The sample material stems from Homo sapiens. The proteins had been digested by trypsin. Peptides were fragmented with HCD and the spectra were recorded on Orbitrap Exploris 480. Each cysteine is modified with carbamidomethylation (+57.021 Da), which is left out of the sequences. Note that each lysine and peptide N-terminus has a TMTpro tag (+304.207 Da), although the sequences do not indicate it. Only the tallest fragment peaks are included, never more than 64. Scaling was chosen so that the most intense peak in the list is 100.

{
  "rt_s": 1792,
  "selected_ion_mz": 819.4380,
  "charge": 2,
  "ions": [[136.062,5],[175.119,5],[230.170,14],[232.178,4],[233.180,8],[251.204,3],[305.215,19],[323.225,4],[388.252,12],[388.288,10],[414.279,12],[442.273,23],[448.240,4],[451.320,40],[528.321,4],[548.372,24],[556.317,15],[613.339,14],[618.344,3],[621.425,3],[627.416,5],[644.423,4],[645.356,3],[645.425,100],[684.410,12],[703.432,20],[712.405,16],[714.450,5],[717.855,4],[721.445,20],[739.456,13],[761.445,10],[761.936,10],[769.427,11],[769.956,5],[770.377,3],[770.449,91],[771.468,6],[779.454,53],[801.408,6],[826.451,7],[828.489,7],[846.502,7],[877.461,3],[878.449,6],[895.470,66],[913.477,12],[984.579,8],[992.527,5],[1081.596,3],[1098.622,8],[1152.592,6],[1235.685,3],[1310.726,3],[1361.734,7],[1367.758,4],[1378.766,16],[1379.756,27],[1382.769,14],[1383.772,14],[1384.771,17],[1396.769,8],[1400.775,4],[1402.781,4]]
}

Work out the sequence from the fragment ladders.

Neutral mass 1636.861 Da (precursor m/z 819.4380, 2+).

y fragments, read from the C-terminus, starting with one water and one proton (19.018):
y1 451.320: +432.302 = K(+304.21)
y2 548.372: +97.052 = P
y3 645.425: +97.053 = P
From: last y ion; to: whole peptide (MH+); difference: 992.44 = unidentified residues

b-ion series, N-terminus onward, starting at 1.007 (a proton):
b1 442.273: +441.266 = H with the terminal +304.21
b2 556.317: +114.044 = N
b3 613.339: +57.022 = G
b4 712.405: +99.066 = V
b5 769.427: +57.022 = G
b6 826.451: +57.024 = G

Joining the ladders at b 826.451 and y 645.425: 167.00 = S(+79.97)

The peptide assignment is HNGVGGS(+79.97)PPK, for which the calculated mass is 1636.858 Da.

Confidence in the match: 99%
Fragment annotation:
- whole tag, 305.215
- a1, 414.279
- b1, 442.273
- b7-H3PO4(2+), 448.240
- y1, 451.320
- a2, 528.321
- y2, 548.372
- b2, 556.317
- b3, 613.339
- y3-H2O, 627.416
- y3, 645.425
- a4, 684.410
- b4, 712.405
- y4-H3PO4, 714.450
- b5, 769.427
- prec-H3PO4(2+), 770.449
- y5-H3PO4, 771.468
- b6, 826.451
- y6-H3PO4, 828.489
- b7-H3PO4, 895.470
- y8-H3PO4, 984.579
- b8-H3PO4, 992.527
- y9-H3PO4, 1098.622